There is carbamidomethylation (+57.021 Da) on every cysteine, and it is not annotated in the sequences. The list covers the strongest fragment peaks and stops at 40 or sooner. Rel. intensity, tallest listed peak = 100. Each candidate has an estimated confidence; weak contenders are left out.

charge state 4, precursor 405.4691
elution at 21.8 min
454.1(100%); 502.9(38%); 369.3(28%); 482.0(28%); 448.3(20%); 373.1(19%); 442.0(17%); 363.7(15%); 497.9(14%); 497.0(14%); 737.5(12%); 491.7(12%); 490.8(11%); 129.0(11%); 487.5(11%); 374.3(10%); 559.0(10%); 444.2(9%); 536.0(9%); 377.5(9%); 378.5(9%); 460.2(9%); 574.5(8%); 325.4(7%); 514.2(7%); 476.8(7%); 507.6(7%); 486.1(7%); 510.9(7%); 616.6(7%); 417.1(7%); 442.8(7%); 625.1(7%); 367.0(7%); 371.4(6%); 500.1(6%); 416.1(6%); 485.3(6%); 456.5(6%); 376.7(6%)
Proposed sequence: LKETSSHVPHEINK
Match confidence: high
Calculated mass: 1617.8475 Da
Precursor mass error: -0.1 ppm
Intensity explained: 33%
Bonds covered: 6 of 13
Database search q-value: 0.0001
Assigned peaks: 129.0: y1-H2O | 369.3: y6 2+ | 373.1: b10 3+ | 442.0: b8 2+ | 444.2: a4 | 460.2: y12 3+ | 485.3: y4-H2O | 487.5: y8 2+ | 491.7: b13 3+ | 502.9: y4 or y13 3+ | 559.0: b10 2+ or b5 | 574.5: y10 2+

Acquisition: The study's record names Mus musculus and Rattus norvegicus. Sample details: material: brain membrane fraction; genotype: NRX3 knockout; treatment: affinity purification with anti-NRX3; method: Orbitrap Elite, CID top10. Protease for the digest: trypsin. Spectra were acquired by CID fragmentation. MS2 resolution: low (0.5 m/z tolerance).